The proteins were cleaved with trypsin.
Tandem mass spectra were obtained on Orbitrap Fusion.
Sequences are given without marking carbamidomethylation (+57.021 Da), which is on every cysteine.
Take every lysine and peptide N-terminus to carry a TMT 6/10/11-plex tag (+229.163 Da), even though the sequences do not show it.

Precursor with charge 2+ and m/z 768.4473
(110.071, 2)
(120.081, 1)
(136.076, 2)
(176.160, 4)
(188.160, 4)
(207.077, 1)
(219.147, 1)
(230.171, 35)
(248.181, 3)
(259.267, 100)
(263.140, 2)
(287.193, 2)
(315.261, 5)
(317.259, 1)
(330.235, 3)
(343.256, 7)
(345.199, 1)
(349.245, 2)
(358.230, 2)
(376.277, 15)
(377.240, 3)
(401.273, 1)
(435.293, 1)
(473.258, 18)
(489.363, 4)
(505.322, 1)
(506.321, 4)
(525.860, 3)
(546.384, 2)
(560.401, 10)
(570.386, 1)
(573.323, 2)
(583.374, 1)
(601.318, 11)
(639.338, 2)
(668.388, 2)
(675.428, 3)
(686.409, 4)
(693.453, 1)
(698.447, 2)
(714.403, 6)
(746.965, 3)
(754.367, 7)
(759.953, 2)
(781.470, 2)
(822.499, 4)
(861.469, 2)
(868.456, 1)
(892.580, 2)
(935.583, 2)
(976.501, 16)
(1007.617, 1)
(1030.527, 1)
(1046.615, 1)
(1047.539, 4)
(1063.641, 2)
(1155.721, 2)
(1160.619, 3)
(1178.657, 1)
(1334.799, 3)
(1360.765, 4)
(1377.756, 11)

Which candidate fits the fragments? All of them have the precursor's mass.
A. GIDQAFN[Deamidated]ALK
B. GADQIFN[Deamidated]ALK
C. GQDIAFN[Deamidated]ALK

B, i.e. GADQIFN[Deamidated]ALK. Match counts for b and y ions: 11 for A, 17 for B and 11 for C.

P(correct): 0.99
Annotated peaks: 230.171 tag ion, 473.258 b3, 976.501 b7, 376.277 y1, 601.318 b4, 560.401 y3, 714.403 b5, 1047.539 b8, 822.499 y5, 489.363 y2, 686.409 a5, 675.428 y4, 330.235 a2, 1160.619 b9, 287.193 b1, 1063.641 y7, 573.323 a4, 358.230 b2, 935.583 y6, 861.469 b6, 1046.615 y7-NH3, 120.081 imm(F), 1178.657 y8